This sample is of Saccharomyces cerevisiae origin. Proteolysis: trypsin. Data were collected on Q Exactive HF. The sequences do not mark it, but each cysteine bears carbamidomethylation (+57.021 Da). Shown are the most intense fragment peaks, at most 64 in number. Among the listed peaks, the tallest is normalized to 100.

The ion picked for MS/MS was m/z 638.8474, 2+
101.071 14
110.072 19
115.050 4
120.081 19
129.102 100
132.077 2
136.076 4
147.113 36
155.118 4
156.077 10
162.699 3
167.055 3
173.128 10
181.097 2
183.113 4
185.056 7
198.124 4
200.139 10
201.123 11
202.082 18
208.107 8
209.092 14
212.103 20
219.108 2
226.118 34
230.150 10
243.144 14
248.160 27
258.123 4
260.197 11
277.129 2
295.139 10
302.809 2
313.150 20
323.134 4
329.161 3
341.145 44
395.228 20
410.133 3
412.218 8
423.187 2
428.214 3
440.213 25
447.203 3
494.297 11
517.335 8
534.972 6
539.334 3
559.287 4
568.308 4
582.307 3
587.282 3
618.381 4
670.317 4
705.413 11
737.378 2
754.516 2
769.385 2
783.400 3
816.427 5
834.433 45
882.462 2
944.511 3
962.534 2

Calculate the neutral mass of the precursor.
A neutral mass of 1275.680 Da follows from (m/z − 1.00728) × 2.

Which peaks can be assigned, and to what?
y1-H2O (129.102); y7 (834.433); internal-PNE (341.145); y1 (147.113); y2 (248.160); internal-PNEV (440.213); y3 (395.228); immonium F (120.081); y4 (494.297); b2 (201.123); a2 (173.128); y2-H2O (230.150); y7-H2O (816.427); b2-H2O (183.113); internal-PNE-H2O (323.134); y10^2 (582.307); b7 (783.400); internal-PNEVF (587.282); y8-H2O (944.511); y6 (737.378); b8 (882.462); y8 (962.534)

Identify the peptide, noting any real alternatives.
- ISNKPNEVFTK 99%

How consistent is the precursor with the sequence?
Against the calculated m/z of 638.8484, the error is -1.6 ppm.

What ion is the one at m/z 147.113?
What appears at m/z 147.113 is y1, namely the last residue (K), charge 1+.